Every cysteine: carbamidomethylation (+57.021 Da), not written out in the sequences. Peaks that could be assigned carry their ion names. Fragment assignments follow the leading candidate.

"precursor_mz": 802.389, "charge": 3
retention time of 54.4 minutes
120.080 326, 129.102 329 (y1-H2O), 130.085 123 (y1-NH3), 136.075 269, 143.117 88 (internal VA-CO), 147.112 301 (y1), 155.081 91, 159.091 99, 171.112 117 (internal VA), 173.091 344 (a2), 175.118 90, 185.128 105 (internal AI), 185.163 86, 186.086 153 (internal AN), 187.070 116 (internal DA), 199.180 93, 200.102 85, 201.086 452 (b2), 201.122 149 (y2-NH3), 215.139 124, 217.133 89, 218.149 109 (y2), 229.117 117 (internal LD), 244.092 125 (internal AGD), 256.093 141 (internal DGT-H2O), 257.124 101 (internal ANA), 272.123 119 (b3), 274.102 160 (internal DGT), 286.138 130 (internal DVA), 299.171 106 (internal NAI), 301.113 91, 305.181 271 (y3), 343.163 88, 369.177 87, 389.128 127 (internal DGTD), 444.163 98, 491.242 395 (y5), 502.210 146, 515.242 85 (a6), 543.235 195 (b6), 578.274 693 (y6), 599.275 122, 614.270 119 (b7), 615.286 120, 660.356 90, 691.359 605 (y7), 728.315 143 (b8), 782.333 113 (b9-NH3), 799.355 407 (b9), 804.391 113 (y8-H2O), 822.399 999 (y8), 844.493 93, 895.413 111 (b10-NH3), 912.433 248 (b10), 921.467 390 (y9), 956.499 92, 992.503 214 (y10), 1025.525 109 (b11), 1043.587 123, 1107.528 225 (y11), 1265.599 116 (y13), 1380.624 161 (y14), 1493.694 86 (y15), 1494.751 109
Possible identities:
- AEAGDVANAILDGTDAVMLSGESAK (prob. 99%)
PTMs: none
Elemental formula: C99H165N27O40S
Share of listed intensity explained: 78%
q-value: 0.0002
Order taken from the database: A1-E2, G4-V6, G13-T14, G21-E22

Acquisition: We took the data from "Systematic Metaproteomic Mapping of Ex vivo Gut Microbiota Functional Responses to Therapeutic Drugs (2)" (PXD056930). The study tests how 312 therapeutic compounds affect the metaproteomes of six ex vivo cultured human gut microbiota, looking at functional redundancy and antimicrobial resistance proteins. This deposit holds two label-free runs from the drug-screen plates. The sample: organism: human gut metagenome; material: feces (ex vivo cultured gut microbiota). Peptides were produced with trypsin as the protease. Mass spectrometer: Orbitrap Exploris 480. Fragmentation method: HCD.